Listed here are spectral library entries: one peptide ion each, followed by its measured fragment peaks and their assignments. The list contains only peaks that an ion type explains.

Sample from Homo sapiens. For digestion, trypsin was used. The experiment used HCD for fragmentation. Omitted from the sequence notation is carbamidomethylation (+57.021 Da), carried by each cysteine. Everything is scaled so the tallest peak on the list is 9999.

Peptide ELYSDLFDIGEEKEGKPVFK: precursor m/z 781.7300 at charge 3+
102.055=521 a1+,120.081=2030 immonium F,129.102=2414 y1-H2O+,130.086=638 y1-NH3+,136.076=9999 immonium Y
147.113=944 y1+,197.128=1778 y3++,201.124=1239 int(DL-CO),215.139=5136 a2+,223.108=568 int(YS-CO)
225.124=643 b2-H2O+,229.118=839 int(DL),243.134=1476 b2+,251.103=385 int(YS),263.102=401 int(FD)
294.181=1612 y2+,316.151=748 int(SDL),348.119=668 int(YSD-H2O),366.130=1138 int(YSD),376.186=781 int(DLF)
388.186=537 b3-H2O+,490.303=1974 y4+,491.216=343 int(DLFD),624.333=413 y11++,675.423=651 y6+
804.452=560 y7+,811.923=444 y14++,969.496=343 y17++,1061.595=344 y9+,1247.673=1233 y11+
Reliability: 99%

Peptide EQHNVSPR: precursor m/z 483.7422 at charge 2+
70.066=1711 immonium P,84.045=1665 immonium E-H2O,101.072=156 immonium Q,102.055=1766 a1+,110.072=9999 immonium H
112.087=1128 immonium R-NH3,158.092=159 y1-NH3+,175.119=1990 y1+,240.098=1147 b2-H2O+,241.082=737 b2-NH3+
252.109=1319 int(HN),255.145=1570 y2-NH3+,258.107=199 b2+,272.172=2025 y2+,342.180=227 y3-NH3+
355.189=751 y6++,359.203=3659 y3+,377.157=1916 b3-H2O+,395.166=991 b3+,458.272=3112 y4+
474.733=168 prec-H2O++,491.199=1339 b4-H2O+,509.211=178 b4+,555.287=647 y5-NH3+,572.316=7358 y5+
590.270=536 b5-H2O+,709.374=3725 y6+
Reliability: 99%